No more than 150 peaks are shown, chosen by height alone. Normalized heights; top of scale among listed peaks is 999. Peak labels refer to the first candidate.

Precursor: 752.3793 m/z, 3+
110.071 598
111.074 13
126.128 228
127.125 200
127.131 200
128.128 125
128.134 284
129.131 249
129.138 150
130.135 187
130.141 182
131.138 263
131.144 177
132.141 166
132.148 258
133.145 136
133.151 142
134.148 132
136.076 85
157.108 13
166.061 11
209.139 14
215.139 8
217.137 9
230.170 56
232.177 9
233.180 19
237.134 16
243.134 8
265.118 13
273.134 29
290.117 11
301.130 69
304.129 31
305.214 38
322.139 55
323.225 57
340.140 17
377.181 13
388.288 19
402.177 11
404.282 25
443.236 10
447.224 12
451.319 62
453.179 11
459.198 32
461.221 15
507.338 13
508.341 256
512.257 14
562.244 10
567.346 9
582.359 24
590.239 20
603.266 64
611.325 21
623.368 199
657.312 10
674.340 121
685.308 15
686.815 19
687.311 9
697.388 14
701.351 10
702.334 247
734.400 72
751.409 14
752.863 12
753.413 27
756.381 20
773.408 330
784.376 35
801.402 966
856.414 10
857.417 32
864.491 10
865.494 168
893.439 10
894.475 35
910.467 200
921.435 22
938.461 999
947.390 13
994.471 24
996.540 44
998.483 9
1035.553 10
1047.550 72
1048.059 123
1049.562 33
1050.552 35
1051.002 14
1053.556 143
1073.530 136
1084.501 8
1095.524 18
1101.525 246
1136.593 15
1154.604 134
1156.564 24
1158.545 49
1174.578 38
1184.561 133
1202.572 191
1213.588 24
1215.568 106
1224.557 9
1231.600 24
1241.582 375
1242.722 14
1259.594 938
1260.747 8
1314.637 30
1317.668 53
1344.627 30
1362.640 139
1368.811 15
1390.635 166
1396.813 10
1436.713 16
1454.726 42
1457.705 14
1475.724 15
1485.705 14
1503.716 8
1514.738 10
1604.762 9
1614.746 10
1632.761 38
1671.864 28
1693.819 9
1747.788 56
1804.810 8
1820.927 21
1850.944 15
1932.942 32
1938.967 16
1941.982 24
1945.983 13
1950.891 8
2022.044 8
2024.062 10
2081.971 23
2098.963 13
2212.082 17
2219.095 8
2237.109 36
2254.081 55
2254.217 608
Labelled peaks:
m/z 451.319: y1
m/z 508.341: y2
m/z 623.368: y3
m/z 865.494: y5
m/z 996.540: y6
m/z 1053.556: y7
m/z 1154.604: y8
m/z 1317.668: y9
m/z 1454.726: y10
m/z 443.236: b4
m/z 603.266: b5
m/z 702.334: b6
m/z 801.402: b7
m/z 938.461: b8
m/z 1101.525: b9
m/z 1202.572: b10
m/z 1259.594: b11
m/z 1390.635: b12
m/z 1503.716: b13
m/z 1632.761: b14
m/z 1747.788: b15
m/z 1804.810: b16
m/z 734.400: y4-H2O
m/z 1035.553: y7-H2O
m/z 1136.593: y8-H2O
m/z 1436.713: y10-H2O
m/z 685.308: b6-NH3
m/z 784.376: b7-NH3
m/z 921.435: b8-NH3
m/z 461.221: b8-NH3 2+
m/z 1084.501: b9-NH3
m/z 1184.561: b10-H2O
m/z 1241.582: b11-H2O
m/z 686.815: b12-H2O 2+
m/z 1485.705: b13-H2O
m/z 1614.746: b14-H2O
m/z 674.340: a6
m/z 773.408: a7
m/z 910.467: a8
m/z 1073.530: a9
m/z 1174.578: a10
m/z 1231.600: a11
m/z 1362.640: a12
m/z 1475.724: a13
m/z 1604.762: a14
m/z 209.139: internal-VH-CO
m/z 215.139: internal-LE-CO
m/z 237.134: internal-VH
m/z 243.134: internal-LE
m/z 265.118: internal-YT
m/z 273.134: internal-HY-CO
m/z 290.117: internal-TGM
m/z 301.130: internal-HY
m/z 304.129: internal-YTG-H2O
m/z 322.139: internal-YTG
m/z 402.177: internal-HYT
m/z 453.179: internal-YTGM
m/z 459.198: internal-HYTG
m/z 110.071: immonium H
m/z 136.076: immonium Y
m/z 305.214: tag ion
m/z 126.128: reporter
m/z 127.125: reporter
m/z 127.131: reporter
m/z 128.128: reporter
m/z 128.134: reporter
m/z 129.131: reporter
m/z 129.138: reporter
m/z 130.135: reporter
m/z 130.141: reporter
m/z 131.138: reporter
m/z 131.144: reporter
m/z 132.141: reporter
m/z 132.148: reporter
m/z 133.145: reporter
m/z 133.151: reporter
m/z 134.148: reporter
m/z 111.074: immonium H M+1
m/z 687.311: b12-H2O 2+ M+1
Sequence: RGQTC(cam)VVHYTGMLEDGK(tmtpro) - 0.99
Formula: C89[13C]7H156N26[15N]2O30S2 | Error: +0.1 ppm | Bond coverage: 13 of 16 | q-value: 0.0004

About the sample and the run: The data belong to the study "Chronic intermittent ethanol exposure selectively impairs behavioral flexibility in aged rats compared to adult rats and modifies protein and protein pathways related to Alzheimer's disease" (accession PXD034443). Source species: Rattus norvegicus. enzyme=trypsin. The experiment used Q Exactive HF as its mass spectrometer.